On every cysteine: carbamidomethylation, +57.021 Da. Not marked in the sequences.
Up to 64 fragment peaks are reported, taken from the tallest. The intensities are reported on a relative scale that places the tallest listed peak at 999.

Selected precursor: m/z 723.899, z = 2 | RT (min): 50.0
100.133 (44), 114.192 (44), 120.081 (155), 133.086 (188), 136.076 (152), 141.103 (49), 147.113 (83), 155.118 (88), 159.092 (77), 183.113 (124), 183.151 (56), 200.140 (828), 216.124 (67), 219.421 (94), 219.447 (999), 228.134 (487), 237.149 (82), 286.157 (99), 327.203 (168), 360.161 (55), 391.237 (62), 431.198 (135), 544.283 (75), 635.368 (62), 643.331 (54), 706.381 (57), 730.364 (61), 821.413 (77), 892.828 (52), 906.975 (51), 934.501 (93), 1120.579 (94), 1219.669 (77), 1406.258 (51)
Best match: NIVWIADMILMK
Match probability: 0.99
Modifications: none
Elemental formula: C67H111N15O16S2
Monoisotopic mass: 1445.7775 Da
Matched intensity: 49%
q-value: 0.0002
From protein: Putative vacuolar ATP synthase subunit d (BN1205_075430, A0A125YPI3)
Protein positions: 368-379
Organism: Toxoplasma gondii
Measured neutral mass: 1445.783 Da
Assignments: y1 (147.113), imm(W) (159.092), a2 (200.140), b2 (228.134), int VW (286.157), b3 (327.203), int DMI (360.161), y3 (391.237), int IADM (431.198), y5 (635.368), y7 (821.413), y8 (934.501), y9 (1120.579), y10 (1219.669)

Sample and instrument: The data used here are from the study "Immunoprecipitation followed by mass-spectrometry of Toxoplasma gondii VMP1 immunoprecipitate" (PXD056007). The sample was prepared from Toxoplasma gondii RH. Recorded for this sample: strain: RH TIR1; material: tachyzoites grown in human foreskin fibroblasts; genotype: parental (RHTIR1); treatment: no auxin (IAA); time: 48 h post-infection; extract: anti-HA immunoprecipitate. Protein cleavage by trypsin. Spectra from Q Exactive HF, fragmentation method HCD.